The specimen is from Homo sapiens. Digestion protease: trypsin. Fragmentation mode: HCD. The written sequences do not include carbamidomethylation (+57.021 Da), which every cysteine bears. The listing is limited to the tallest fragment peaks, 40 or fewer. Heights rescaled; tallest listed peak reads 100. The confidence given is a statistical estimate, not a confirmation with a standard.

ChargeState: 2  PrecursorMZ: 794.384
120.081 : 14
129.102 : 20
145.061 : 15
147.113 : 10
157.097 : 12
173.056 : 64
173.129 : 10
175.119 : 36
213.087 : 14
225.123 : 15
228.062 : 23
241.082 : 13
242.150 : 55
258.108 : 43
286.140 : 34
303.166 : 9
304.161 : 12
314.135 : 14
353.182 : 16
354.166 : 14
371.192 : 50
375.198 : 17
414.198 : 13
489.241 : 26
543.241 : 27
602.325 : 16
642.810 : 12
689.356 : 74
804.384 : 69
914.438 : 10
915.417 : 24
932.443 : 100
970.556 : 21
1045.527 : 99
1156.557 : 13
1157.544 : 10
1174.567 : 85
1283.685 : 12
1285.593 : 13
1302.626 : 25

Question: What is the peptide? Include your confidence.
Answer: (carb)-ELQELQDSLNAER
Estimated confidence: 99%

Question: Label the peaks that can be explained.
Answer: y8 932.443; y9 1045.527; y10 1174.567; y6 689.356; y7 804.384; b1 173.056; int(LQ) 242.150; int(LQE) 371.192; int(QE) 258.108; y1 175.119; b2 286.140; b4 543.241; y4 489.241; y11 1302.626; y8-NH3 915.417; y3 375.198; y5 602.325; int(LQE-H2O) 353.182; a1 145.061; b3 414.198; y10-H2O 1156.557; y11-NH3 1285.593; y2 304.161; y11-H2O++ 642.810; y10-NH3 1157.544; y8-H2O 914.438